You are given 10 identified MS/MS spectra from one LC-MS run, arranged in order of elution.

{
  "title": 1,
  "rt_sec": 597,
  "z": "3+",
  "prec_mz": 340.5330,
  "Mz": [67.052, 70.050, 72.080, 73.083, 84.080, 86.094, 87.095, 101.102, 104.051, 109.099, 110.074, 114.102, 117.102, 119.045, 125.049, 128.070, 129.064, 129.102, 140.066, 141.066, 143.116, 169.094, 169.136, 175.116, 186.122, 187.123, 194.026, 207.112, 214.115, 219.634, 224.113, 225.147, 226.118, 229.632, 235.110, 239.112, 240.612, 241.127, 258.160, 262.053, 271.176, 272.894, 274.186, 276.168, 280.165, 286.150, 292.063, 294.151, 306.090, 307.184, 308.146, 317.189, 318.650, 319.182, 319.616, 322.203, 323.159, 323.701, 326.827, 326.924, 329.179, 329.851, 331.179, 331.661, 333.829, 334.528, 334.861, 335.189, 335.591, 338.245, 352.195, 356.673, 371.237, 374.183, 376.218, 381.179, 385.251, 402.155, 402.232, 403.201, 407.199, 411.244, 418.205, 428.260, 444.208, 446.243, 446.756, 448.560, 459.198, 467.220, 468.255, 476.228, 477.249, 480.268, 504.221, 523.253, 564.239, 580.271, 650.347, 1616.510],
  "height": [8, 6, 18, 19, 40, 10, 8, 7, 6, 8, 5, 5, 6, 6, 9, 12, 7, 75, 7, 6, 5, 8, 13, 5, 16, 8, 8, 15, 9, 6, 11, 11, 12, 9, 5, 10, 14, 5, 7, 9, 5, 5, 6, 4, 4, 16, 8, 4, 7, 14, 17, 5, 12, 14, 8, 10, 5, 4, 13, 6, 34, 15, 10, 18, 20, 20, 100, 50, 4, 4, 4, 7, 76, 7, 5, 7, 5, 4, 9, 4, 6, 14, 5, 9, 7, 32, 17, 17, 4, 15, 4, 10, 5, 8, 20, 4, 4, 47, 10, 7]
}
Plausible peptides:
#1 KFMNKPVR | 99%
Fragment matches:
371.237	y3
84.080	K-NH3 immonium
446.243	y7++
504.221	b4-NH3
334.528	p-H2O+++
72.080	V immonium
186.122	y3++
258.160	b2-H2O
374.183	int. MNK
274.186	y2
104.051	M immonium
175.116	y1
276.168	b2

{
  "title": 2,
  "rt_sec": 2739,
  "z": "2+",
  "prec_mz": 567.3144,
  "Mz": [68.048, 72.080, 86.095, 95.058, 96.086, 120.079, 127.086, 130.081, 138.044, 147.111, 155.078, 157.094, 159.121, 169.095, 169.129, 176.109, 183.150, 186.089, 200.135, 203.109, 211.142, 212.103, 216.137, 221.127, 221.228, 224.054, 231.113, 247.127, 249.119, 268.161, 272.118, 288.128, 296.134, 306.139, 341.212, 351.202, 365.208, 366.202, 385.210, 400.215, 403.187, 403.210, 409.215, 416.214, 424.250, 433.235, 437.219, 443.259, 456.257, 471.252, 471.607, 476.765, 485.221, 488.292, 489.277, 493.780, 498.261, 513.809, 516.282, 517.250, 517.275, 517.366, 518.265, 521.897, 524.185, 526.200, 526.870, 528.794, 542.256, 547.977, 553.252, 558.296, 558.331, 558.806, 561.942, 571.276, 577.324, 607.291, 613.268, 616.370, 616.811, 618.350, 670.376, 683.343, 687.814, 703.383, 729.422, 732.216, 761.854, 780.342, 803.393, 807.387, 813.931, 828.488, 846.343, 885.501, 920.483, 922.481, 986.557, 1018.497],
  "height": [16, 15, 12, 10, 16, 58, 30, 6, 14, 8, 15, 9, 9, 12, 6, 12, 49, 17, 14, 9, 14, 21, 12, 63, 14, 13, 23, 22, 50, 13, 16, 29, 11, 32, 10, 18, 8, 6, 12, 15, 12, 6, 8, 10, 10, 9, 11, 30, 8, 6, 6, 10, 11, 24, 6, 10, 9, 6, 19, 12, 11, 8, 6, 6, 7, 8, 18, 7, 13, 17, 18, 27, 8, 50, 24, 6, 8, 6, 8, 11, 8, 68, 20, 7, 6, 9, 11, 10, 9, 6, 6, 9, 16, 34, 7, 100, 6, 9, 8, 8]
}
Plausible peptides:
#1 FTGPIPSSISK | 95%
Fragment matches:
885.501	y9
618.350	y6
221.127	a2
120.079	F immonium
249.119	b2
558.806	p-NH3++
828.488	y8
306.139	b3
443.259	y9++
231.113	b2-H2O
516.282	b5
86.095	L/I immonium
385.210	int. IPSS
216.137	y2-H2O
493.780	y10++
986.557	y10
147.111	y1

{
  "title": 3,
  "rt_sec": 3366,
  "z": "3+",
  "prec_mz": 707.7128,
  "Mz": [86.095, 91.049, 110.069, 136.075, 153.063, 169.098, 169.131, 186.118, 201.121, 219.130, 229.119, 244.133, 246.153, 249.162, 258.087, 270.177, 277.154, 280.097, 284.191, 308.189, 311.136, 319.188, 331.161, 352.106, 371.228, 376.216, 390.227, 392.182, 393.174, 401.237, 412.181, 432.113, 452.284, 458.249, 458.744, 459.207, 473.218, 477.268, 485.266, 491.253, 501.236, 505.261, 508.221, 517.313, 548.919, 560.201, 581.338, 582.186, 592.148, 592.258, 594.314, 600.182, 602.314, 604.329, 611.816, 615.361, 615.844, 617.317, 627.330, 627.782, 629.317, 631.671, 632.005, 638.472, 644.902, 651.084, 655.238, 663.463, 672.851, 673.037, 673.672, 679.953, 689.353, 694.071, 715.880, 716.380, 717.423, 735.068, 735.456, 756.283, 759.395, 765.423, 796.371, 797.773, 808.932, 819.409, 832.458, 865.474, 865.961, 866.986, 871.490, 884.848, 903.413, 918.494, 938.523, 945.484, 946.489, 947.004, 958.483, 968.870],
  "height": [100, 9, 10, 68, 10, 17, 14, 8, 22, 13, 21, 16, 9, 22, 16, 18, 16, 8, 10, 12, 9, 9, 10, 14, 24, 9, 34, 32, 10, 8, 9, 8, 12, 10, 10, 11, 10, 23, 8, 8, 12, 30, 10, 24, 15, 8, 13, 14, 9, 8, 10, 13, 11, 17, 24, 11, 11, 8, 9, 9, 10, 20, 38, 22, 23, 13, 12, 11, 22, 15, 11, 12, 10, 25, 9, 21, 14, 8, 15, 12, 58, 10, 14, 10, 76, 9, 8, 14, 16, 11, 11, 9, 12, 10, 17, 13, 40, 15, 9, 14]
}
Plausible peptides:
#1 LDYLVSSRPTAVNLSDAATK | 99%
Fragment matches:
86.095	L/I immonium
808.932	b15++
136.075	Y immonium
759.395	y15++
632.005	y18+++ M+1
390.227	y4
392.182	b3
505.261	b4
477.268	a4
201.121	a2
229.119	b2
631.671	y18+++
604.329	b5
244.133	y5-H2O++
947.004	y18++
865.474	y17++
602.314	b11++
458.744	b8-H2O++
765.423	b14++
918.494	y9
594.314	y12++
715.880	y14++
819.409	y8

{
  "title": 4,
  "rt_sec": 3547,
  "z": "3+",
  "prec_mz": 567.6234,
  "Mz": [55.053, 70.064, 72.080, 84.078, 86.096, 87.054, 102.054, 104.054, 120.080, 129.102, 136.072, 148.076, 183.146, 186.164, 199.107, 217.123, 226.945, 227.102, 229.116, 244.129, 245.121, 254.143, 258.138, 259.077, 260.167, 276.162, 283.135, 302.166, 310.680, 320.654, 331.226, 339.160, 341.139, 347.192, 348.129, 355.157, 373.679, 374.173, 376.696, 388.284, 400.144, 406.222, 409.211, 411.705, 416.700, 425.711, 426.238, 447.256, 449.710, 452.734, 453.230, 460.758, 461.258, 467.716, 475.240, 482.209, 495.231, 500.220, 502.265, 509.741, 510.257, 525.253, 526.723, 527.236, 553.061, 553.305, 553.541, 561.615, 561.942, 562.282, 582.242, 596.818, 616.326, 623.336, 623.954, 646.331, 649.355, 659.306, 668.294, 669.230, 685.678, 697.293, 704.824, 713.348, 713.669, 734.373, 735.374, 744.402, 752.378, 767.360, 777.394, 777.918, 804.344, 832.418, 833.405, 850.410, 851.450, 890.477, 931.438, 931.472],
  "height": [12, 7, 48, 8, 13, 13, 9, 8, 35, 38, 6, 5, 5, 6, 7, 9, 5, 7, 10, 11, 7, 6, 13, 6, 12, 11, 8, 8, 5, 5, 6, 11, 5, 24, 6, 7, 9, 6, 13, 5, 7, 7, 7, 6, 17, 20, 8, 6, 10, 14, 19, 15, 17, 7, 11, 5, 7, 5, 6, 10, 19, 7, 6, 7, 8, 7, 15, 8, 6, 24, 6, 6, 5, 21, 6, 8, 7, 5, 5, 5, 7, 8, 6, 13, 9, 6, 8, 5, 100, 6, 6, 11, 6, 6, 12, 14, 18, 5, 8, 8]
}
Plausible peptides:
#1 FKFPENSVELYAEK | 99%
Fragment matches:
752.378	y6
72.080	V immonium
129.102	y1-H2O
120.080	F immonium
347.192	y3
623.336	y5
425.711	b7++
510.257	y4
851.450	y7
416.700	b7-H2O++
850.410	b7
87.054	N immonium
86.096	L/I immonium
713.348	b12++
376.696	y6++
475.240	b8++
373.679	b6-NH3++
102.054	E immonium
931.472	b8-H2O
561.615	p-H2O+++
70.064	P immonium
734.373	y6-H2O
777.394	y13++
704.824	y12-NH3++
561.942	p-NH3+++
502.265	int. KFPE
374.173	int. FPE

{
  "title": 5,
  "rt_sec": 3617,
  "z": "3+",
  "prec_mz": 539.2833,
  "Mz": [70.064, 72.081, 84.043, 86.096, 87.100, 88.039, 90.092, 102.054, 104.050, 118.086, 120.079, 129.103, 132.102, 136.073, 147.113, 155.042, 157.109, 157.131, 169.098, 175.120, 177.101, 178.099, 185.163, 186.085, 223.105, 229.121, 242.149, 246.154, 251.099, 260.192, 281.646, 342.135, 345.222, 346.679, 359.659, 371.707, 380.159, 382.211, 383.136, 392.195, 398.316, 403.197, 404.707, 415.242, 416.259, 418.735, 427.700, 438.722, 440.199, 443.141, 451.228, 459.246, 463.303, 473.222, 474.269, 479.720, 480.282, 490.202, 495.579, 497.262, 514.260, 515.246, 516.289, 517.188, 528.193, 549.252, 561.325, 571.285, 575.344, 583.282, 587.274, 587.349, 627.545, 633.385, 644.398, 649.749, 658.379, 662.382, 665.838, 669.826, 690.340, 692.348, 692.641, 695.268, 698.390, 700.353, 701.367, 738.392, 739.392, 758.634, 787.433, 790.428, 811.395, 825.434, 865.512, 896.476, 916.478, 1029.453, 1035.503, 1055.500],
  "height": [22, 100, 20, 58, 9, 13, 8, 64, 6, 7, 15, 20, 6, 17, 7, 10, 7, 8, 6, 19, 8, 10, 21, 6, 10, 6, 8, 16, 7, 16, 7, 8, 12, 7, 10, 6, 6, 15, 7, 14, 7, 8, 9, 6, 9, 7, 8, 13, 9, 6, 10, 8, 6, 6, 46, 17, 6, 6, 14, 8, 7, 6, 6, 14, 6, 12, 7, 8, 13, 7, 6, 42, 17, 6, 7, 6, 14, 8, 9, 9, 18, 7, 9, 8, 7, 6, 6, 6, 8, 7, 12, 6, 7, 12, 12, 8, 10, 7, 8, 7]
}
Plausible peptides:
#1 LQNASSVEEALDIAR | 99%
Fragment matches:
72.081	V immonium
102.054	E immonium
86.096	L/I immonium
474.269	y4
587.349	y5
84.043	E-H2O immonium
175.120	y1
246.154	y2
658.379	y6
88.039	D immonium
787.433	y7
916.478	y8
87.100	L/I immonium M+1
242.149	b2
157.109	y1-H2O
583.282	b6-H2O
514.260	b5
811.395	b8-H2O
229.121	y4-NH3++
700.353	b7

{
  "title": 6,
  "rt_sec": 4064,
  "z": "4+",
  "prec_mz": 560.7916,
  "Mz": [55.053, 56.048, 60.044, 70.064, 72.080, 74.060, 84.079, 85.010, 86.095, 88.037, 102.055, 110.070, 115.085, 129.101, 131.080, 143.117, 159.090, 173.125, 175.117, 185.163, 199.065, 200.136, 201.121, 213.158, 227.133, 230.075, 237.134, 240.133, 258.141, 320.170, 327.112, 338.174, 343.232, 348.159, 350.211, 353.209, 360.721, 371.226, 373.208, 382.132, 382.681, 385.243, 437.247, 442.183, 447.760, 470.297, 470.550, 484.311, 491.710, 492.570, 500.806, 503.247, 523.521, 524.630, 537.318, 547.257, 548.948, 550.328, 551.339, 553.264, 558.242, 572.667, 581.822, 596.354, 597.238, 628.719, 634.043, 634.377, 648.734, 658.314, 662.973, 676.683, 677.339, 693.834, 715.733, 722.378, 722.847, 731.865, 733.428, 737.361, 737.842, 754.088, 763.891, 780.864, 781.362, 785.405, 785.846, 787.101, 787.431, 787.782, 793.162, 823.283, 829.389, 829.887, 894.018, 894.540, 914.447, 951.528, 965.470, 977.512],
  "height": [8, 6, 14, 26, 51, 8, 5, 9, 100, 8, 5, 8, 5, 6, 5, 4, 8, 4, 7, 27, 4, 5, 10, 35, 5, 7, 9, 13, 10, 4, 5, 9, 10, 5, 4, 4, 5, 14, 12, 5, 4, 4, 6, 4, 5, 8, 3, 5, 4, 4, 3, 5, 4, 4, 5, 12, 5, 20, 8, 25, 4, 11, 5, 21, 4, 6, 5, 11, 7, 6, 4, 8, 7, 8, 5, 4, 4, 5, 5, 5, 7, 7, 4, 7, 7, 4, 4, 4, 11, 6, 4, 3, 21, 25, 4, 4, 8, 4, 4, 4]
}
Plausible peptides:
#1 VLVTGLPSSASWQDLKDHMR | 99%
Fragment matches:
86.095	L/I immonium
72.080	V immonium
213.158	b2
185.163	a2
70.064	P immonium
553.264	y14+++
829.887	y14++ M+1
829.389	y14++
371.226	int. LVTG
60.044	S immonium
676.683	y18+++
914.447	y7
470.297	b5
74.060	T immonium
159.090	W immonium
110.070	H immonium
693.834	y11++
175.117	y1
781.362	y13++ M+1
780.864	y13++
658.314	y10++
737.361	y12++
558.242	y4

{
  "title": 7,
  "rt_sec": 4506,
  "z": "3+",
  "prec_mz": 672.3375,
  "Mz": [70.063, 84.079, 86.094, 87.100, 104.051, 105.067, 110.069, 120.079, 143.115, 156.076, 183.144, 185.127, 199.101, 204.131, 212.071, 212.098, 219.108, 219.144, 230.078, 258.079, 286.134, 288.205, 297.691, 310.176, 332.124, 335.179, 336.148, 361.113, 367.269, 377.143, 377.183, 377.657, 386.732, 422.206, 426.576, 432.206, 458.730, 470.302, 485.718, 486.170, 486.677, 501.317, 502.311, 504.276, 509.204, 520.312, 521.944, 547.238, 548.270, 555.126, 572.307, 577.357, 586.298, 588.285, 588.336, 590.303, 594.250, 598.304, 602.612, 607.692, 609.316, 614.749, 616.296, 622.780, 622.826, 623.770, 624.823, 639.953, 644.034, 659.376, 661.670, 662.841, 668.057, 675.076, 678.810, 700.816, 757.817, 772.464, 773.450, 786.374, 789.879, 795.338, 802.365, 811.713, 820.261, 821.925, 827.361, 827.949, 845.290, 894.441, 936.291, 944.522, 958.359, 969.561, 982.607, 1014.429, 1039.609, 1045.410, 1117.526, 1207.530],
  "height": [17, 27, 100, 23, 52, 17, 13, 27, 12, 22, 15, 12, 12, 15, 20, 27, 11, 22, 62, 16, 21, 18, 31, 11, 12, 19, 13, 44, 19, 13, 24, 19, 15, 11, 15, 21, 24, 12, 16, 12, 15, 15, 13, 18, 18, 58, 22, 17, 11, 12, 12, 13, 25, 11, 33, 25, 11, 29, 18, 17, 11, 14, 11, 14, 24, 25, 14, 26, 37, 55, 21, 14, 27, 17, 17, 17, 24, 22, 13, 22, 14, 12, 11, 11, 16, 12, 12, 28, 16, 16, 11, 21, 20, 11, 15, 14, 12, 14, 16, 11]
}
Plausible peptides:
#1 NDMPC(cam)GSTIGPILASGVGIR | 90%
Fragment matches:
86.094	L/I immonium
230.078	b2
520.312	y11++
659.376	y7
104.051	M immonium
361.113	b3
588.336	y6
827.949	y17++
772.464	y8
958.359	b9-H2O
288.205	y2
70.063	P immonium
845.290	b8-H2O
501.317	y5
982.607	y10
386.732	y8++
1039.609	y11

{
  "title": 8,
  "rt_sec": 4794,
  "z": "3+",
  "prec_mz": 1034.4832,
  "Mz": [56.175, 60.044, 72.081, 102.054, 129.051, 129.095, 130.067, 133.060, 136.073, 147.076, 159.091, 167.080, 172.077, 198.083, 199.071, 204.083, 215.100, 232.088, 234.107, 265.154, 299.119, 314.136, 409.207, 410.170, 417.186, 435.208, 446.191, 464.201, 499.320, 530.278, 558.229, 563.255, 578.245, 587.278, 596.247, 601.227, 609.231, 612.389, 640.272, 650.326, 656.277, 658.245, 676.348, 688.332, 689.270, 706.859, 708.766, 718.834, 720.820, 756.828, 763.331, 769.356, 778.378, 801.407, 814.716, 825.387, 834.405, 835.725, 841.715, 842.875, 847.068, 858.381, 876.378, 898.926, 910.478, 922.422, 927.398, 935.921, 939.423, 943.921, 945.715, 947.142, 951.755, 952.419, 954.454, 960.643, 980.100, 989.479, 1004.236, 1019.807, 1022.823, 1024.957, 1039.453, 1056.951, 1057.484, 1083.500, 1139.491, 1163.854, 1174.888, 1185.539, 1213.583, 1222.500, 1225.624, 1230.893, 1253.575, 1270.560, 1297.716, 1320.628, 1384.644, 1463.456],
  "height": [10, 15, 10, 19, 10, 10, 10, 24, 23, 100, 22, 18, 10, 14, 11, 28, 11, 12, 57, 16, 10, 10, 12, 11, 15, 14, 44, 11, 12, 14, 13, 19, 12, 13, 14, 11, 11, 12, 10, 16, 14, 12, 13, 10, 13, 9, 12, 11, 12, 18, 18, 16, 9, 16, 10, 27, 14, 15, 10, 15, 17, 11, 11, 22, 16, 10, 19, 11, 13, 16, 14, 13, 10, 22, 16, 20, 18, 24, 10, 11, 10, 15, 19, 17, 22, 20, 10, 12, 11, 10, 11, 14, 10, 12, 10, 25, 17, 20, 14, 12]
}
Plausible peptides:
#1 LGQHDVPVYDGSWTEWGANPDTLVETSQ | 90%
Fragment matches:
147.076	y1
234.107	y2
446.191	y4-H2O
989.479	y9
136.073	Y immonium
159.091	W immonium
102.054	E immonium
927.398	b16-NH3++
650.326	b6
769.356	b14-H2O++
60.044	S immonium
842.875	b15++
676.348	y6
935.921	b16++
718.834	b13-H2O++
464.201	y4
1213.583	y12-H2O
72.081	V immonium
314.136	int. PDT
778.378	b14++

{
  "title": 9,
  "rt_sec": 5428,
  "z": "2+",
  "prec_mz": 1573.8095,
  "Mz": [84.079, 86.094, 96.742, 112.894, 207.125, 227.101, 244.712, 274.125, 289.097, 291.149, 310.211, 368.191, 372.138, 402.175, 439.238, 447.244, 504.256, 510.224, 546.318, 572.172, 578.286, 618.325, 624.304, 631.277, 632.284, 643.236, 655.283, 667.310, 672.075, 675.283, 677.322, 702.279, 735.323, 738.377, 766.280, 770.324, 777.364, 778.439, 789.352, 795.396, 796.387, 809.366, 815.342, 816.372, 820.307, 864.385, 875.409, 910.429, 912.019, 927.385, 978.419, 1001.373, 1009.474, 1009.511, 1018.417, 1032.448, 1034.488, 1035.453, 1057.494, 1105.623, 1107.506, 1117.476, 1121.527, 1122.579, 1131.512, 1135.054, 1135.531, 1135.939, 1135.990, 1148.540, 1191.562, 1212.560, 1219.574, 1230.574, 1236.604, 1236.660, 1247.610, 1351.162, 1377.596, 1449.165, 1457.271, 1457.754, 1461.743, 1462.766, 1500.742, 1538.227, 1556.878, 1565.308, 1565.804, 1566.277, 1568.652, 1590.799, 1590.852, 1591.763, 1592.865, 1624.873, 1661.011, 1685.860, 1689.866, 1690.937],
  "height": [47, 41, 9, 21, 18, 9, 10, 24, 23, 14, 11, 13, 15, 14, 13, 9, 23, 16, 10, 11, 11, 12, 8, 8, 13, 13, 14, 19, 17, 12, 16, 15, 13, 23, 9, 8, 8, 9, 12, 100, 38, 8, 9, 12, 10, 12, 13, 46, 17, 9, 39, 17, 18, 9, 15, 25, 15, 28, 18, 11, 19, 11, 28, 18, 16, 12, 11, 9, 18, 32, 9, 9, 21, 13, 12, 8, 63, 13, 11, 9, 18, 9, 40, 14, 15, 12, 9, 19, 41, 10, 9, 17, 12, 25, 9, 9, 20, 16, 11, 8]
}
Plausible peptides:
#1 YAVIC(cam)QENGLVPIVEPEILVDGPHDIEK | 99%
Fragment matches:
795.396	y7
1247.610	b11
910.429	y8
1565.804	p-NH3++ M+1
86.094	L/I immonium
1461.743	y13
978.419	b8
1148.540	b10
1035.453	b9
738.377	y6
1565.308	p-NH3++
1122.579	y10
1590.799	y14
1131.512	b10-NH3
1685.860	b15
1018.417	b9-NH3
1500.742	b27++
1230.574	b11-NH3
864.385	b7
310.211	int. LVP
1689.866	y15
1009.511	y9
1457.754	b13
624.304	y5-NH3

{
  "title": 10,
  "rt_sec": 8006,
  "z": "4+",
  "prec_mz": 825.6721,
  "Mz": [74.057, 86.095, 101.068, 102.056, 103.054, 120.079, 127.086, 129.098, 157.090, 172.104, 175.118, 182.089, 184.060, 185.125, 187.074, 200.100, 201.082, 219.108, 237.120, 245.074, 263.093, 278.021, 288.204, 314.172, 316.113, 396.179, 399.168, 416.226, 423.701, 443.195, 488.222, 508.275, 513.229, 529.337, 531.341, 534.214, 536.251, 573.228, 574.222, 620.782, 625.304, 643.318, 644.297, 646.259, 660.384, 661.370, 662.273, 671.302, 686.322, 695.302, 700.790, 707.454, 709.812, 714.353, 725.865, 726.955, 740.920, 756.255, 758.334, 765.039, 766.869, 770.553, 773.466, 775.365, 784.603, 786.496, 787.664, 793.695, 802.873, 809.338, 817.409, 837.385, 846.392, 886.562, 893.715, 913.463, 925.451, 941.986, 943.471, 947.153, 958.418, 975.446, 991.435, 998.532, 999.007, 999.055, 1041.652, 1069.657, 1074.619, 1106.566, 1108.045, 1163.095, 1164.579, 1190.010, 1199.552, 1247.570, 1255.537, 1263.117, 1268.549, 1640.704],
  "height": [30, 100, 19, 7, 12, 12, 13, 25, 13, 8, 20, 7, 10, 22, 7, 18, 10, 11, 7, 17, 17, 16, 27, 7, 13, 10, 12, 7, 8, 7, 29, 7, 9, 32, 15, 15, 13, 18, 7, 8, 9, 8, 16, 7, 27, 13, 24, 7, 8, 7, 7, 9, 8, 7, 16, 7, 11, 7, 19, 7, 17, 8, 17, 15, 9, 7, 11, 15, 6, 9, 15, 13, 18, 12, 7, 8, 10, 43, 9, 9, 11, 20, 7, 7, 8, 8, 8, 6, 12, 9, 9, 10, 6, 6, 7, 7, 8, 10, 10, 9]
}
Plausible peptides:
#1 QAFDEAIAELDTLGEESYKDSTLIMQLLR | 90%
Fragment matches:
86.095	L/I immonium
941.986	y16++
529.337	y4
288.204	y2
660.384	y5
662.273	b6
175.118	y1
975.446	b9
758.334	b7-NH3
200.100	b2
573.228	b5-H2O
846.392	b8
773.466	y6
775.365	b7
316.113	int. DEA
120.079	F immonium
886.562	y7
1074.619	y9
740.920	y12++
958.418	b9-NH3
1163.095	y20++
1106.566	y19++
913.463	y15++
574.222	b5-NH3
102.056	E immonium
998.532	y17++
314.172	int. EAI
182.089	b2-H2O

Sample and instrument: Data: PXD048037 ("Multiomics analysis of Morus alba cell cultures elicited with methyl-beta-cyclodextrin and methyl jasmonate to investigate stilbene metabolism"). Sample source (organism): Morus alba. Lyophilized cells washed, phenol protein extraction, methanol/ammonium acetate precipitation, trypsin digestion, C18 cleanup; Agilent 1290 UHPLC with AdvanceBio Peptide mapping column, 3-40% ACN gradient, 6550 iFunnel Q-TOF, Auto MS/MS top 20, label-free. Conditions of this sample: material: suspension culture cells; extract: total protein, phenol extraction, tryptic digest. For digestion, trypsin was used. MS instrument: 6550 iFunnel Q-TOF LC/MS | fragmentation: CID.